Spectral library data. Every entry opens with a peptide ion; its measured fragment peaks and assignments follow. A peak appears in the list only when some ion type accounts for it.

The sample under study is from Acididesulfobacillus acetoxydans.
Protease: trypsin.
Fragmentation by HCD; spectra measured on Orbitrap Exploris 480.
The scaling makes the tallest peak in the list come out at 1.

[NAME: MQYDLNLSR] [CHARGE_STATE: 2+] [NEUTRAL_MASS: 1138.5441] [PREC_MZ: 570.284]
Peak m/z|INTENSITY|assignment
101.072|0.025|imm. Q
104.054|0.562|imm. M
136.077|0.064|imm. Y
175.120|0.082|y1
183.115|0.018|int(LS-18)
200.143|0.020|int(LN-28)
201.126|0.022|int(LS)
228.137|0.046|int(LN)
229.120|0.019|int(DL)
232.113|0.021|a2
243.081|0.111|b2-17
260.108|0.292|b2
262.153|0.040|y2
375.238|0.039|y3
489.281|0.115|y4
495.756|0.128|y8-18(2+)
538.198|0.021|b4
602.366|0.279|y5
700.374|0.021|y6-17
717.394|0.269|y6
880.458|1.000|y7
991.491|0.165|y8-17
1008.524|0.098|y8
Certainty: 99%

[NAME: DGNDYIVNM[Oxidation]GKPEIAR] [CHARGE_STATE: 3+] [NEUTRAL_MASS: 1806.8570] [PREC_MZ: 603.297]
Peak m/z|INTENSITY|assignment
136.076|0.222|imm. Y
145.062|0.104|a2
173.056|0.181|b2
175.120|0.301|y1
269.091|0.110|b3-18
287.103|0.093|b3
384.117|0.102|b4-18
385.103|0.104|b4-17
402.126|0.204|b4
484.271|0.175|y9-64(2+)
516.270|0.593|y9(2+)
533.808|0.268|y10-64(2+)
565.806|0.671|y10(2+)
585.339|1.000|y5
590.346|0.243|y11-64(2+)
622.346|0.558|y11(2+)
671.881|0.093|y12-64(2+)
672.386|0.119|y12-64(2+) 13C
703.882|0.186|y12(2+)
704.382|0.208|y12(2+) 13C
761.397|0.115|y13(2+)
761.893|0.132|y13(2+) 13C
770.450|0.234|y7
1031.533|0.253|y9
Certainty: 99%